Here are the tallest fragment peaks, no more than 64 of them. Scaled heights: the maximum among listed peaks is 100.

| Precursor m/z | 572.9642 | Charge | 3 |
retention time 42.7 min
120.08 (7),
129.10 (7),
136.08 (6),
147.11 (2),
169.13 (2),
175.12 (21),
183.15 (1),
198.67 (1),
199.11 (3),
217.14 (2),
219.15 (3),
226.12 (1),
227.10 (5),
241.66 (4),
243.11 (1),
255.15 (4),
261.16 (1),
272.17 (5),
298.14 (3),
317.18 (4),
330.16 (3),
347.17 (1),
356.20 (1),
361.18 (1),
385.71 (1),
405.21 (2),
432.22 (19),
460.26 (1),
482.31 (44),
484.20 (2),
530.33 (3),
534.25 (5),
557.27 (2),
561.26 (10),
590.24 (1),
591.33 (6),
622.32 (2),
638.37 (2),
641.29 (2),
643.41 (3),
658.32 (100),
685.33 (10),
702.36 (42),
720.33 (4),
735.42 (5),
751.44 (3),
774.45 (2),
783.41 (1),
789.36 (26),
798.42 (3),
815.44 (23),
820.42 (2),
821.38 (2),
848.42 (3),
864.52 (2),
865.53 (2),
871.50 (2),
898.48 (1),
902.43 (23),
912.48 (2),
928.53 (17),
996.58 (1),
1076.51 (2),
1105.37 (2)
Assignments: 175.12 -> y1, 199.11 -> int PE-CO, 227.10 -> int PE, 243.11 -> int NQ, 298.14 -> int PEA, 347.17 -> b3, 356.20 -> int LNQ, 361.18 -> y3, 432.22 -> y4, 460.26 -> b4, 484.20 -> int PEAAD, 557.27 -> b5-NH3, 561.26 -> y5, 641.29 -> y6-NH3, 658.32 -> y6, 685.33 -> b6-NH3, 702.36 -> b6, 751.44 -> b7-CH4SO, 789.36 -> y7, 798.42 -> b7-NH3, 815.44 -> b7, 902.43 -> y8, 928.53 -> b8
Proposed peptides:
* KAM[+15.9949]LNQILMPEAADR (confident, 99%)
Modified residues: oxidation on M3 | Elemental formula: C72H125N21O23S2 | Order taken from the database: K1-M3, N5-Q6, A13-D14
Looks chimeric with: VNTHGLLYTWEGSNK [z=3] - 147.11 -> y1, 261.16 -> y2, 405.21 -> y4, 534.25 -> y5, 720.33 -> y6, 735.42 -> b7, 821.38 -> y7, 898.48 -> b8

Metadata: Sample species: Sordaria macrospora. Sample conditions: strain: R19027 (wild type); genotype: wild type; genome: PRJNA391581; material: mycelium; time: 7 days; medium: BMM liquid medium; method: trypsin digestion, pH 8. Protein digestion was performed with trypsin.